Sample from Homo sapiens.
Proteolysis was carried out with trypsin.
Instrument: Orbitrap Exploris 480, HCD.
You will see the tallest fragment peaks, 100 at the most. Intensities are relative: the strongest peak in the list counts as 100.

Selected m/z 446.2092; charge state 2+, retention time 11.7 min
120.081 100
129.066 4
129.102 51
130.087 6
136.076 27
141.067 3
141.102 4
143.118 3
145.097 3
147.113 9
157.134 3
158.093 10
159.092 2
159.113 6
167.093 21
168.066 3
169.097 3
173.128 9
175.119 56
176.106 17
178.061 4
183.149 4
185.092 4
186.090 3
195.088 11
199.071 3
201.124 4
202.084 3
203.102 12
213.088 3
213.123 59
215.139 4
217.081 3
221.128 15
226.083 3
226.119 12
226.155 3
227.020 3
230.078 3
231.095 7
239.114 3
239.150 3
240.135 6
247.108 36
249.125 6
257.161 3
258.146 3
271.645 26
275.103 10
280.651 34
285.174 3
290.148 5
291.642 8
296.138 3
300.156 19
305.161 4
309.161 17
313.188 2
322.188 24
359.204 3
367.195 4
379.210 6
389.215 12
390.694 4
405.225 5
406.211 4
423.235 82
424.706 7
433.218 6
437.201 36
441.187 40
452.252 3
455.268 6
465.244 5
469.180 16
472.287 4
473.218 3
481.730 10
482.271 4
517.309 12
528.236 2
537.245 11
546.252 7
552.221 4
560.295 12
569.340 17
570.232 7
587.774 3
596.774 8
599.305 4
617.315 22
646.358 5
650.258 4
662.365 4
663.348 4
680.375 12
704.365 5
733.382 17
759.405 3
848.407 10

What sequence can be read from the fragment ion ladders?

Converting the precursor at m/z 446.2092 (2+) to neutral mass gives 890.404 Da.

y series, read from the C-terminus, beginning at water plus a proton (19.018):
y1 175.119: +156.101 = R
y2 322.188: +147.069 = F
y3 423.235: +101.047 = T
y4 560.295: +137.060 = H
y5 617.315: +57.020 = G
From the final y ion to the whole peptide (MH+): 274.10 = a stretch of undetermined residues

Beginning at a proton (1.007), read the b ions from the N-terminus:
b 275.103: +274.096 = a stretch of undetermined residues
b 469.180: +194.077 = a gap consistent with G + H
b 570.232: +101.052 = T
Final b -> MH+ less water: 303.17 = a gap consistent with F + R

Putting the steps together: [gap 274.096]GHTFR. This is not a full sequence.

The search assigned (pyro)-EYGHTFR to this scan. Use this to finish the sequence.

274.096: (pyro)-EY, 274.095 by calculation
Whole peptide: calculated 890.404 Da, measured 890.404.

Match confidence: 90%
Fragment assignments:
- 175.119: y1 +R
- 322.188: y2 +F
- 423.235: y3 +T
- 560.295: y4 +H
- 280.651: y4^2
- 617.315: y5 +G
- 309.161: y5^2
- 390.694: y6^2 +Y
- 275.103: b2 +(pyro)-EY
- 469.180: b4 +GH
- 570.232: b5 +T
- 158.093: y1-NH3
- 305.161: y2-NH3
- 405.225: y3-H2O
- 406.211: y3-NH3
- 271.645: y4-H2O^2
- 599.305: y5-H2O
- 300.156: y5-H2O^2
- 552.221: b5-H2O
- 247.108: a2
- 441.187: a4
- 437.201: parent-H2O^2
- 167.093: internal-GH-CO
- 195.088: internal-GH
- 221.128: internal-TF-CO
- 239.114: internal-HT
- 249.125: internal-TF
- 296.138: internal-GHT
- 120.081: imm. F
- 136.076: imm. Y